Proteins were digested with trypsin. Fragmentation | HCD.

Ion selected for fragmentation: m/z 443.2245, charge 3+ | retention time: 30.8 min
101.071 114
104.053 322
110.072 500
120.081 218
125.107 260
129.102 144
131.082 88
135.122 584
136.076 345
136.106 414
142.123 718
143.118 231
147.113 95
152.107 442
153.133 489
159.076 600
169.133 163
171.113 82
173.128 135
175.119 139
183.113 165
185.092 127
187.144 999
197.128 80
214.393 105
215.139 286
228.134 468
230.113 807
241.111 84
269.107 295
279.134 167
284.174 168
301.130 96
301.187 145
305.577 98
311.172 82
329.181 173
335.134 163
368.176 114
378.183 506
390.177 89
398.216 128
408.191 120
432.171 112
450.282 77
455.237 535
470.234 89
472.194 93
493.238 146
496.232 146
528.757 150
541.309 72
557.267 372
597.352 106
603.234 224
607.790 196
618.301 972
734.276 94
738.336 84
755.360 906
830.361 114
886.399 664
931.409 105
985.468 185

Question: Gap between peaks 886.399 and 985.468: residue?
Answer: A difference of 99.069 is observed; it matches valine (V), residue mass 99.068.

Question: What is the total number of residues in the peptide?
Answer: A total of 12 residues.

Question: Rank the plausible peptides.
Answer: LTGAVMHYGNMK(+6) (confidence 99%)

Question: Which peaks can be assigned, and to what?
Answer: immonium M at 104.053, immonium H at 110.072, int(TG-CO) at 131.082, y1-H2O at 135.122, immonium Y at 136.076, y1-NH3 at 136.106, int(AV-CO) at 143.118, y1 at 153.133, int(TG) at 159.076, int(AV) at 171.113, a2 at 187.144, b2-H2O at 197.128, b2 at 215.139, int(GAV) at 228.134, int(TGA) at 230.113, int(MH-CO) at 241.111, int(MH) at 269.107, y2 at 284.174, int(HY) at 301.130, int(TGAV) at 329.181, int(YGN) at 335.134, int(VMH) at 368.176, y6++ at 378.183, y3 at 398.216, int(MHY) at 432.171, y4 at 455.237, int(HYGN) at 472.194, y8++ at 493.238, y9++ at 528.757, y10++ at 557.267, y11++ at 607.790, y5 at 618.301, y6-NH3 at 738.336, y6 at 755.360, y7 at 886.399, y8 at 985.468